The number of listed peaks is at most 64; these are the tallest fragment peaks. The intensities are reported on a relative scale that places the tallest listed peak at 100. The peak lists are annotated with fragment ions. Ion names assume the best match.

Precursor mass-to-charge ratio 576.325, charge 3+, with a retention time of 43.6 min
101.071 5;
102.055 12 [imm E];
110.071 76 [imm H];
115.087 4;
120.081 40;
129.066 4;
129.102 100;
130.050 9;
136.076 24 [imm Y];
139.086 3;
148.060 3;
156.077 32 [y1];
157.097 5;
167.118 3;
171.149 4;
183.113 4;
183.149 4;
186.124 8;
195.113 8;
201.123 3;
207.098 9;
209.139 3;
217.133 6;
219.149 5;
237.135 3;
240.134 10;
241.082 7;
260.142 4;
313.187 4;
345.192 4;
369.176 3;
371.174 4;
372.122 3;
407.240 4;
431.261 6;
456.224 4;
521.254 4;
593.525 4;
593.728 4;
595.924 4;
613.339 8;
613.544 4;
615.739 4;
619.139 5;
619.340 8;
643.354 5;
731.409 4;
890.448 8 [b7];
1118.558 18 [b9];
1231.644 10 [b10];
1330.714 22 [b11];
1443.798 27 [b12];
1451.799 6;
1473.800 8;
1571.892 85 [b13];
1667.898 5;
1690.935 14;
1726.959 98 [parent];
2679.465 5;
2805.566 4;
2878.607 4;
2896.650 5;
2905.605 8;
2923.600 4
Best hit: GLRYREDLDLVLKH
Match confidence: very high, 98%
Modifications: none; Chemical formula: C77H127N23O22; Explained intensity: 51%; Bond coverage: 6 of 13; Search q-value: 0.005; Protein match: Multidrug resistance-associated protein 1 (ABCC1, Q8HXQ5); Position in protein: 1298-1311; Taxon: Bos taurus; Observed mass: 1725.953 Da; Residues the ladder does not order: G1-D7, L8-D9

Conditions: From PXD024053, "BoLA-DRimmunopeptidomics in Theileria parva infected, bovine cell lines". The sample is from Bos taurus. Cell lysis, BoLA-I depletion then BoLA-DR immunoaffinity capture (ILA-21), acid elution, RP-HPLC fractionation with odd/even pooling; nanoLC-MS/MS on PepMap C18, HCD top20 on Orbitrap Fusion Lumos or Q Exactive HF-X. The peptides went into the measurement without being digested by a protease.